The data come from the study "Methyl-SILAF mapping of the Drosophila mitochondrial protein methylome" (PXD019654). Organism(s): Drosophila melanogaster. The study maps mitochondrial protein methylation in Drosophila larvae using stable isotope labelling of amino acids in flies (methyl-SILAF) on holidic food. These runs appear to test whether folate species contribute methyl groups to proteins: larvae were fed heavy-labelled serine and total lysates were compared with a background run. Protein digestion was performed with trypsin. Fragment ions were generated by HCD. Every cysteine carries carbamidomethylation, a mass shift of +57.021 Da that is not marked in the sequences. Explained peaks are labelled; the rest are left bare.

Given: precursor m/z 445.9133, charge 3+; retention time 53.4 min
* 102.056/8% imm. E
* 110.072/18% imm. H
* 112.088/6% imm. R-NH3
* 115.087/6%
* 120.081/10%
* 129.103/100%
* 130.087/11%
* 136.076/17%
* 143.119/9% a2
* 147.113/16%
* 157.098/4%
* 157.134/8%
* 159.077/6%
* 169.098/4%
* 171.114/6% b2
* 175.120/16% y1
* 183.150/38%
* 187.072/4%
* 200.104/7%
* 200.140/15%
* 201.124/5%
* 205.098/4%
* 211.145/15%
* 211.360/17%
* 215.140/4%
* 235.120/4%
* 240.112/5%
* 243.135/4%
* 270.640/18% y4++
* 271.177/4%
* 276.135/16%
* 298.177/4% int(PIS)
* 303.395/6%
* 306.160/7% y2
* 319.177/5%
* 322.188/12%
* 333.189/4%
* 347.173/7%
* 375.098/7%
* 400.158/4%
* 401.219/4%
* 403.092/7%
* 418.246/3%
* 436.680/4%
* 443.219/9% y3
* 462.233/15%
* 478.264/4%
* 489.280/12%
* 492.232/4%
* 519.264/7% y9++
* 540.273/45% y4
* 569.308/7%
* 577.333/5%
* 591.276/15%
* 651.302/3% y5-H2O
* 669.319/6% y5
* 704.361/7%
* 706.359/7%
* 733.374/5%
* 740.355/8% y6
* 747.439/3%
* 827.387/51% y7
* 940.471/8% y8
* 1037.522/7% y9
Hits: {"VAKPISAEPHMR": 0.99}
Mass error: +3.9 ppm | Backbone bonds with an ion: 10 of 11 | Protein: BcDNA.GH02220 (OXA1L, Q9Y171) | Residues: 421-432 | Neutral mass: 1334.718 Da | Residues whose order the peaks leave open: V1-A2